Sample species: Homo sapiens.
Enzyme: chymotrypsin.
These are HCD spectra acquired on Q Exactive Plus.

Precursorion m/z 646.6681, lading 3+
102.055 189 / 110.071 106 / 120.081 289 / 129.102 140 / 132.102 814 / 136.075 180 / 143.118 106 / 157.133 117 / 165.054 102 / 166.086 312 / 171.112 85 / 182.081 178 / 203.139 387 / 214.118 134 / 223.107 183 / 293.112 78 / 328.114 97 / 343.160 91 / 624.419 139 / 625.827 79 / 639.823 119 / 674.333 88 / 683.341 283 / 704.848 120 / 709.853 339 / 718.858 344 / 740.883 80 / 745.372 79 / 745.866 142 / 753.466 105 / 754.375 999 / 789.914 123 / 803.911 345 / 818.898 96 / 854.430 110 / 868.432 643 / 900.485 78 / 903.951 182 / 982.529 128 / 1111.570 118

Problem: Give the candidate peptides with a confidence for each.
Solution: VNEVDVREVTHSAAVEAL
Match probability: 99%

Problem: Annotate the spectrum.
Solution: immonium E 102.06, immonium H 110.07, y1 132.10, AV-CO internal 143.12, AV internal 171.11, y2 203.14, b2 214.12, b3 343.16, b11^2 639.82, b12-H2O^2 674.33, b12^2 683.34, b13-H2O^2 709.85, b13^2 718.86, b14-H2O^2 745.37, b14-NH3^2 745.87, b14^2 754.38, y15-NH3^2 789.91, b15^2 803.91, y16-NH3^2 854.43, b16^2 868.43, b17^2 903.95